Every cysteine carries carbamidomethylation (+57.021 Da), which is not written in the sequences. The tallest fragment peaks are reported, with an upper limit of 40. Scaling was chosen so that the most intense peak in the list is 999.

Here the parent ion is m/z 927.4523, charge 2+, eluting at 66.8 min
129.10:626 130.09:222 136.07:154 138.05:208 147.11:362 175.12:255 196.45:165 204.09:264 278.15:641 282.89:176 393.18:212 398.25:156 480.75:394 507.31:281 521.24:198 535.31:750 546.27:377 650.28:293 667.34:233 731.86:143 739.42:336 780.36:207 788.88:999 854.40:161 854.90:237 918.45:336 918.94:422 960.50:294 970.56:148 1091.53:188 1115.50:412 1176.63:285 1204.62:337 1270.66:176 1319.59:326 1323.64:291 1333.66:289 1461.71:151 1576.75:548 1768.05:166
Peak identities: 147.11 is y1 +K | 278.15 is y2 +M | 393.18 is y3 +D | 521.24 is y4 +Q | 650.28 is y5 +E | 1319.59 is y11 | 398.25 is b3 +RLQ | 535.31 is b4 +H | 960.50 is b8 | 480.75 is b8 2+ | 1091.53 is b9 +M | 546.27 is b9 2+ | 1204.62 is b10 +I | 1333.66 is b11 +E | 667.34 is b11 2+ | 1461.71 is b12 +Q | 1576.75 is b13 +D | 788.88 is b13 2+ | 854.40 is b14 2+ +M | 129.10 is y1-H2O | 130.09 is y1-NH3 | 780.36 is b13-NH3 2+ | 507.31 is a4 | 1176.63 is a10 | 918.45 is prec-H2O 2+ | 918.94 is prec-NH3 2+ | 854.90 is b14 2+ isotope
Rank 1: RLQHPQAEMIEQDMK
Confidence in the match: 99%
Also possible: none
PTMs: none
Bond coverage: 9 of 14
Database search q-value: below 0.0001
Measured neutral mass: 1852.890 Da

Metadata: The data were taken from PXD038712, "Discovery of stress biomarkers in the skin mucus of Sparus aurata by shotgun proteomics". In terms of species, the sample is from Sparus aurata. Peptides were produced with trypsin as the protease. Spectra from Q Exactive.